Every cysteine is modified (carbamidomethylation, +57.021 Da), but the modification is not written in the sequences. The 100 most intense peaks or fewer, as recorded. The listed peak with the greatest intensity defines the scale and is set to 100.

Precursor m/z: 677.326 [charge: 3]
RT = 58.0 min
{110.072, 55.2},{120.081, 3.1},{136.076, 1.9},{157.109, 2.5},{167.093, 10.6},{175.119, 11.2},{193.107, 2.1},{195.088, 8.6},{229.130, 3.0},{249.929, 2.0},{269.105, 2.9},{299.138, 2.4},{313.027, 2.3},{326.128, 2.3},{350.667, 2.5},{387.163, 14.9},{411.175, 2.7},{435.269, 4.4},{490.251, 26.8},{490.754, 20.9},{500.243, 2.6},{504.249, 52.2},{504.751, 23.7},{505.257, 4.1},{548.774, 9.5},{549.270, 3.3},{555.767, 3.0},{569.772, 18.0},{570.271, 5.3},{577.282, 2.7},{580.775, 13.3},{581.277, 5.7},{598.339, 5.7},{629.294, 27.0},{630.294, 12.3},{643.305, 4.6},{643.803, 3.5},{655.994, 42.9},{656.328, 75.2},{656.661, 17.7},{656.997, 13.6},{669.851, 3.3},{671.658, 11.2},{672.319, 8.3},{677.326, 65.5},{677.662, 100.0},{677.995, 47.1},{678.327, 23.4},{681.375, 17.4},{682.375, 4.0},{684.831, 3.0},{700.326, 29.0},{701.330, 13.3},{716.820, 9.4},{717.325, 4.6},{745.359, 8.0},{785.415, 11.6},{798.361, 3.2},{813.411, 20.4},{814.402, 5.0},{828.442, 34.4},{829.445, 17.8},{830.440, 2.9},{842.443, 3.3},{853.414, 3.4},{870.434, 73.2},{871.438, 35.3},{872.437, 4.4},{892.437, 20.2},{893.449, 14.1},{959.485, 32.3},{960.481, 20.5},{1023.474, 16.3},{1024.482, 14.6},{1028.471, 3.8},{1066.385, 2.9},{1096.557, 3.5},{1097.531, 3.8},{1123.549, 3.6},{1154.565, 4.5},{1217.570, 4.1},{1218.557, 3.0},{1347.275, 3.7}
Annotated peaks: 175.12: y1, 435.27: y3, 598.34: y4, 745.36: y5, 892.44: y6, 1023.47: y7, 580.78: y8^2, 1217.57: y9, 387.16: b3, 500.24: b4, 629.29: b5, 700.33: b6, 350.67: b6^2, 813.41: b7, 870.43: b8, 504.25: b9^2, 569.77: b10^2, 643.31: b11^2, 716.82: b12^2, 798.36: b13^2, 157.11: y1-H2O, 681.38: y5-CH4SO, 828.44: y6-CH4SO, 959.49: y7-CH4SO, 548.77: y8-CH4SO^2, 853.41: b8-NH3, 785.42: a7, 842.44: a8, 655.99: parent-CH4SO^3, 671.66: parent-NH3^3, 677.33: parent^3, 167.09: int(GH-CO), 195.09: int(GH), 269.11: int(HM), 326.13: int(GHM), 110.07: imm H, 120.08: imm F, 136.08: imm Y, 504.75: b9^2 13C, 570.27: b10^2 13C, 581.28: y8^2 13C, 630.29: b5 13C, 643.80: b11^2 13C, 656.33: parent-CH4SO^3 13C, 656.66: parent-CH4SO^3 13C2, 657.00: parent-CH4SO^3 13C3, 677.66: parent^3 13C, 678.00: parent^3 13C2, 678.33: parent^3 13C3, 682.38: y5-CH4SO 13C, 701.33: b6 13C, 717.33: b12^2 13C, 829.45: y6-CH4SO 13C, 871.44: b8 13C, 872.44: b8 13C2, 960.48: y7-CH4SO 13C, 1024.48: y7 13C
Candidate sequences:
- RDDLEALGHMFM(ox)YFLR: 0.99
Molecular formula: C91H136N24O25S2; Theoretical neutral mass: 2028.9550 Da; Bonds covered: 12 of 15; Measured neutral mass: 2028.956 Da; Stretches of unproven order: R1-D3, F14-L15

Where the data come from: The sample originates from Homo sapiens. Digestion was done with trypsin. Fragmentation method: HCD.